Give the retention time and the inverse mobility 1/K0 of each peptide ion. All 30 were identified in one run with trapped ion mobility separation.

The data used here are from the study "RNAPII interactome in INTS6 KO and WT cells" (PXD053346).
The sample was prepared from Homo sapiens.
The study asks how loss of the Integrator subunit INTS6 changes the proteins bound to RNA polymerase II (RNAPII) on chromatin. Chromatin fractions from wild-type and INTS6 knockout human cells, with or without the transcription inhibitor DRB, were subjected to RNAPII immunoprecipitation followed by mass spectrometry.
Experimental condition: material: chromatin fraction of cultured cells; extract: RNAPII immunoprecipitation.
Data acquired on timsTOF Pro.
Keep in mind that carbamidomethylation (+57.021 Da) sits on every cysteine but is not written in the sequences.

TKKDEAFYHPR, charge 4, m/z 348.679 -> 1/K0 0.692, RT 7.3 min
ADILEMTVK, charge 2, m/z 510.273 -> 1/K0 0.805, RT 26.7 min
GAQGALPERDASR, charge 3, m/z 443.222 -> 1/K0 0.688, RT 8.2 min
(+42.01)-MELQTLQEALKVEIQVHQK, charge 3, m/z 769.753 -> 1/K0 0.999, RT 42.5 min
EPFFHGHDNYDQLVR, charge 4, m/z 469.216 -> 1/K0 0.778, RT 22.0 min
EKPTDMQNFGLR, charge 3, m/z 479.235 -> 1/K0 0.765, RT 19.5 min
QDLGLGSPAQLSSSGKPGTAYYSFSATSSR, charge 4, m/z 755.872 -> 1/K0 1.002, RT 28.1 min
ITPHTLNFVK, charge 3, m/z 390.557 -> 1/K0 0.745, RT 18.9 min
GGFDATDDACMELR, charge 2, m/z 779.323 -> 1/K0 0.987, RT 24.0 min
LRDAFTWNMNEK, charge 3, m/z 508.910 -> 1/K0 0.729, RT 24.1 min
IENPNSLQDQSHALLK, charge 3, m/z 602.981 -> 1/K0 0.836, RT 19.8 min
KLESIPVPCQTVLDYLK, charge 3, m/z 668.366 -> 1/K0 0.850, RT 35.9 min
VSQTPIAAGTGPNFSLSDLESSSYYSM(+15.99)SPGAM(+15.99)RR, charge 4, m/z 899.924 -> 1/K0 1.021, RT 32.1 min
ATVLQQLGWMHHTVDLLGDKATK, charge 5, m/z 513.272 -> 1/K0 0.795, RT 33.6 min
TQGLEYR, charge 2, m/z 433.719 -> 1/K0 0.766, RT 11.4 min
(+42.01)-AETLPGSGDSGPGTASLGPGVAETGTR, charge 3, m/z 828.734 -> 1/K0 0.994, RT 28.8 min
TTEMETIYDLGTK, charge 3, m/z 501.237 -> 1/K0 0.779, RT 28.3 min
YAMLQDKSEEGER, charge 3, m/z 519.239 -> 1/K0 0.760, RT 12.4 min
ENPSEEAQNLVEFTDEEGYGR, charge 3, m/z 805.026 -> 1/K0 0.965, RT 32.5 min
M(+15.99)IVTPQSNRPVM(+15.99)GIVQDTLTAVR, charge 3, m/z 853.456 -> 1/K0 0.973, RT 30.0 min
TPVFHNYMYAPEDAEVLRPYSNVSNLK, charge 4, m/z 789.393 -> 1/K0 0.991, RT 30.7 min
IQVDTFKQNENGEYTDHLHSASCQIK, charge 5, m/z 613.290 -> 1/K0 0.861, RT 18.2 min
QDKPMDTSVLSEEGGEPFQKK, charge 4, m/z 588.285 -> 1/K0 0.872, RT 20.0 min
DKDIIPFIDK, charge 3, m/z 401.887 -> 1/K0 0.705, RT 29.1 min
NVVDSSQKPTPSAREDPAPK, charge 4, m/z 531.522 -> 1/K0 0.839, RT 9.5 min
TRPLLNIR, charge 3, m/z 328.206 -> 1/K0 0.698, RT 16.8 min
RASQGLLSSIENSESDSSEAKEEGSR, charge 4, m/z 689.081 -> 1/K0 0.926, RT 20.0 min
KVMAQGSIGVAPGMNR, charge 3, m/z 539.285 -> 1/K0 0.845, RT 16.3 min
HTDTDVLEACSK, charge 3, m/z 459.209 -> 1/K0 0.757, RT 12.3 min
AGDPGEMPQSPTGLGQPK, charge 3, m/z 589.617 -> 1/K0 0.774, RT 18.4 min